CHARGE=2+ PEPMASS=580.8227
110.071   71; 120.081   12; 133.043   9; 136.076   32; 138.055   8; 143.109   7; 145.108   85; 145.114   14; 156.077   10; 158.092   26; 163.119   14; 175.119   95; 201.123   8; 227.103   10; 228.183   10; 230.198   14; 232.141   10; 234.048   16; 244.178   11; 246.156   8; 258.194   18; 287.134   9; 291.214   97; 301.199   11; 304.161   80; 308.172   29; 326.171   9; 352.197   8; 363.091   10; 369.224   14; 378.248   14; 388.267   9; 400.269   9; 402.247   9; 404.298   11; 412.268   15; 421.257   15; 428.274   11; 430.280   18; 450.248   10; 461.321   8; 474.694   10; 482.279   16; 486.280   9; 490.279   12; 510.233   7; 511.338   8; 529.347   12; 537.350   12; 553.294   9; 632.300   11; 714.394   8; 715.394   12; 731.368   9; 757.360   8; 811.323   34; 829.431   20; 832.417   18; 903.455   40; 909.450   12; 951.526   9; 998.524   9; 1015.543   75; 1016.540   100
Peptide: [iTRAQ4plex]-LATVVNDER
P(correct): 99%
Runners-up: none close
Mods: an iTRAQ 4-plex tag on the N-terminus; Molecular formula: C46[13C]3H85N14[15N]O17; Theoretical neutral mass: 1159.6319 Da; Protein match: Pre-mRNA-splicing factor SYF1 (Xab2, Q9DCD2); Residues: 200-208; Taxon: Mus musculus; Order taken from the database: V5-D7
Identified fragments:
110.071   71 [?]; 120.081   12 [?]; 133.043   9 [?]; 136.076   32 [?]; 138.055   8 [?]; 143.109   7 [?]; 145.108   85 [whole tag]; 145.114   14 [?]; 156.077   10 [?]; 158.092   26 [y1-17]; 163.119   14 [?]; 175.119   95 [y1]; 201.123   8 [?]; 227.103   10 [?]; 228.183   10 [?]; 230.198   14 [a1]; 232.141   10 [?]; 234.048   16 [?]; 244.178   11 [?]; 246.156   8 [?]; 258.194   18 [b1]; 287.134   9 [y2-17]; 291.214   97 [?]; 301.199   11 [?]; 304.161   80 [y2]; 308.172   29 [?]; 326.171   9 [?]; 352.197   8 [?]; 363.091   10 [?]; 369.224   14 [?]; 378.248   14 [?]; 388.267   9 [?]; 400.269   9 [?]; 402.247   9 [?]; 404.298   11 [?]; 412.268   15 [b3-18]; 421.257   15 [?]; 428.274   11 [?]; 430.280   18 [b3]; 450.248   10 [?]; 461.321   8 [?]; 474.694   10 [?]; 482.279   16 [?]; 486.280   9 [?]; 490.279   12 [?]; 510.233   7 [?]; 511.338   8 [b4-18]; 529.347   12 [b4]; 537.350   12 [?]; 553.294   9 [?]; 632.300   11 [y5]; 714.394   8 [?]; 715.394   12 [?]; 731.368   9 [y6]; 757.360   8 [?]; 811.323   34 [?]; 829.431   20 [?]; 832.417   18 [y7]; 903.455   40 [y8]; 909.450   12 [?]; 951.526   9 [?]; 998.524   9 [?]; 1015.543   75 [?]; 1016.540   100 [?]

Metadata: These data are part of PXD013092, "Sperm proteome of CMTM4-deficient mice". The sample was prepared from Mus musculus. Digestion: trypsin. MS/MS acquired on Q Exactive.